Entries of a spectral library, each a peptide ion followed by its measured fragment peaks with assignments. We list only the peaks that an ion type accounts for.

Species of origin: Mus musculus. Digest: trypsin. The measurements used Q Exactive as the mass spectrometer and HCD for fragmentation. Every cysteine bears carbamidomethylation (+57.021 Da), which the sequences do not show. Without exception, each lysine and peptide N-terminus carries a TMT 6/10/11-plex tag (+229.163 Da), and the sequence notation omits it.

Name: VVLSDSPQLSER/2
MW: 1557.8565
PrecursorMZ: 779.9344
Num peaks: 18
101.071 14 immonium Q
102.055 8 immonium E
112.087 8 immonium R-NH3
158.092 14 y1-NH3
175.119 56 y1
230.170 100 tag ion
301.243 21 a1
329.238 33 b1
356.192 5 y6-H2O++
428.306 22 b2
541.390 10 b3
743.448 22 b5
816.419 47 y7
830.482 15 b6
1018.480 9 y9
1055.594 5 b8
1131.562 12 y10
1230.636 15 y11
Assignment confidence: 0.99

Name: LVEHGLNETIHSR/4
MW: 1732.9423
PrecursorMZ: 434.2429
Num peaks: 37
102.055 15 immonium E
110.071 100 immonium H
112.087 3 immonium R-NH3
143.118 12 internal GL-CO
158.092 4 y1-NH3
171.112 4 internal GL
175.119 21 y1
195.087 4 internal HG
200.108 15 y3++
225.098 5 internal HS
226.082 3 internal NE-H2O
230.170 19 tag ion
244.092 3 internal NE
245.124 3 y2-NH3
251.150 2 internal IH
262.151 20 y2
315.259 5 a1
343.254 19 b1
354.715 22 b4++
381.198 3 y3-H2O
382.182 6 y3-NH3
383.226 34 b5++
399.209 29 y3
414.327 3 a2
439.768 5 b6++
442.322 16 b2
487.779 2 b7-H2O++
496.789 16 b7++
512.293 9 y4
543.370 5 a3
561.310 5 b8++
571.364 26 b3
613.341 6 y5
708.423 4 b4
742.382 2 y6
765.443 3 b5
856.426 4 y7
Assignment confidence: 0.99

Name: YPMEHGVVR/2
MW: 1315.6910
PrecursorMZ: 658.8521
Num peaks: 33
110.071 26 immonium H
112.087 3 immonium R-NH3
136.075 3 immonium Y
158.092 6 y1-NH3
175.119 35 y1
195.087 6 internal HG
230.170 100 tag ion
257.160 5 y2-NH3
267.109 3 internal EH
274.187 3 y2
294.156 6 internal HGV
358.143 4 internal PME
365.238 28 a1
393.233 31 b1
430.277 6 y4
444.217 20 b5++
472.728 36 b6++
495.203 4 internal PMEH
522.263 7 b7++
550.309 5 y5-NH3
552.222 5 internal PMEHG
567.335 25 y5
621.326 5 b3
651.291 10 internal PMEHGV
696.376 4 y6
722.372 7 a4
750.366 25 b4
827.419 4 y7
887.429 2 b5
907.444 5 y8-NH3
924.470 53 y8
944.446 5 b6
1043.516 3 b7
Assignment confidence: 0.99

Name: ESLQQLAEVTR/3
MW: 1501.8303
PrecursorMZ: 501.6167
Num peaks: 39
101.071 74 immonium Q
102.055 6 immonium E
112.087 5 immonium R-NH3
157.133 6 internal LA-CO
158.092 15 y1-NH3
173.092 9 internal AE-CO
173.128 3 internal SL-CO
175.119 50 y1
183.112 4 internal SL-H2O
185.128 9 internal LA
201.087 24 internal AE
201.123 13 internal SL
214.154 4 internal LQ-CO
230.170 17 tag ion
242.150 4 internal LQ
259.140 29 y2-NH3
276.166 16 y2
300.155 4 internal AEV
314.170 7 internal LAE
331.218 5 a1
358.208 9 y3-NH3
359.212 25 b1
375.234 40 y3
399.727 4 y7-H2O++
418.249 12 a2
428.233 13 b2-H2O
446.244 100 b2
486.267 6 y4-H2O
504.277 38 y4
531.333 31 a3
541.318 10 b3-H2O
559.328 92 b3
575.314 98 y5
659.392 12 a4
687.386 59 b4
787.449 7 a5
798.422 6 b5-NH3
799.429 11 y7-NH3
815.444 29 b5
Assignment confidence: 0.99

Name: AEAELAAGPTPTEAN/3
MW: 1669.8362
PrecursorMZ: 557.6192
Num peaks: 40
102.055 17 immonium E
115.087 4 internal AA-CO
116.034 3 y1-NH3
133.061 79 y1
143.081 3 internal AA
155.081 11 internal GP
171.113 22 internal PT-CO
181.097 28 internal PT-H2O
187.071 16 y2-NH3
199.107 24 internal PT
201.087 3 internal EA
204.098 14 y2
213.087 3 internal TE-H2O
226.118 3 internal AGP
230.170 20 tag ion
231.097 5 internal TE
238.118 7 internal GPT-H2O
256.129 9 internal GPT
273.212 4 a1
284.124 3 internal TEA-H2O
301.207 7 b1
302.134 5 internal TEA
310.139 16 internal PTE-H2O
327.166 3 internal AGPT
328.150 13 internal PTE
399.187 9 internal PTEA
430.249 15 b2
473.292 4 a3
501.286 19 b3
514.214 4 y5-NH3
531.240 10 y5
602.334 11 a4
630.329 100 b4
715.418 8 a5
725.399 2 b5-H2O
743.412 53 b5
786.454 3 a6
814.449 33 b6
885.486 16 b7
942.508 17 b8
Assignment confidence: 0.99